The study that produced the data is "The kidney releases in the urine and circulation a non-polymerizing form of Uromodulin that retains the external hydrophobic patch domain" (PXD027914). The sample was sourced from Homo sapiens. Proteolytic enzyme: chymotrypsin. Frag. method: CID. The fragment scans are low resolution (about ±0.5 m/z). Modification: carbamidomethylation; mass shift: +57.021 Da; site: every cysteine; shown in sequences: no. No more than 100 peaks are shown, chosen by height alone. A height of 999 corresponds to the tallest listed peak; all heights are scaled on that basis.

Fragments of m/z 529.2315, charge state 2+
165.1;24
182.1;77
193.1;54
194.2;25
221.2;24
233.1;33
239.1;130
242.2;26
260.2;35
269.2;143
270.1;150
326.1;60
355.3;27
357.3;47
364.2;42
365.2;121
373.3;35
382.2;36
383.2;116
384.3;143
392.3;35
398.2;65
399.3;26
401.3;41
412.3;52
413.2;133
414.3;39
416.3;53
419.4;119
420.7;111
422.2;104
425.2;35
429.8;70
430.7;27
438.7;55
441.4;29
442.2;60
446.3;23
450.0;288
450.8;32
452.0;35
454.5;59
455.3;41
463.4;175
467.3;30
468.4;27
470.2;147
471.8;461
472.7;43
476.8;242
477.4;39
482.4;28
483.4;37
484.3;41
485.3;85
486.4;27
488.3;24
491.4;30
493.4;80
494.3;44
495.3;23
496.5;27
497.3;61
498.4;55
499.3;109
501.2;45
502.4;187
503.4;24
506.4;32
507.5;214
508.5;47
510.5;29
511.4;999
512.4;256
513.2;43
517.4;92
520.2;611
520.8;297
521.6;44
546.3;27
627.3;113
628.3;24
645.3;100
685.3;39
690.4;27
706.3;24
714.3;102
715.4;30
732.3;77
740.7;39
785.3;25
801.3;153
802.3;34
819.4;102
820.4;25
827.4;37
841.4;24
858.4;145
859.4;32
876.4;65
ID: ESRSGQSSGY
How sure: confident
Chemical formula: C41H64N14O19 | Theoretical neutral mass: 1056.4472 Da | Bond coverage: 7 of 9 | Protein's organism: Homo sapiens | Neutral mass: 1056.448 Da | Order not fixed by the main ion series: E1-S2, S4-G5
Peak labels:
| m/z | ion |
|---|---|
| 182.1 | y1 |
| 239.1 | y2 |
| 326.1 | y3 |
| 413.2 | y4 |
| 685.3 | y7 |
| 841.4 | y8 |
| 373.3 | b3 |
| 517.4 | b5 |
| 645.3 | b6 |
| 732.3 | b7 |
| 819.4 | b8 |
| 876.4 | b9 |
| 355.3 | b3-18 |
| 442.2 | b4-18 |
| 499.3 | b5-18 |
| 627.3 | b6-18 |
| 714.3 | b7-18 |
| 801.3 | b8-18 |
| 858.4 | b9-18 |
| 520.2 | parent-18^2 |
| 414.3 | y4 M+1 |
| 820.4 | b8 M+1 |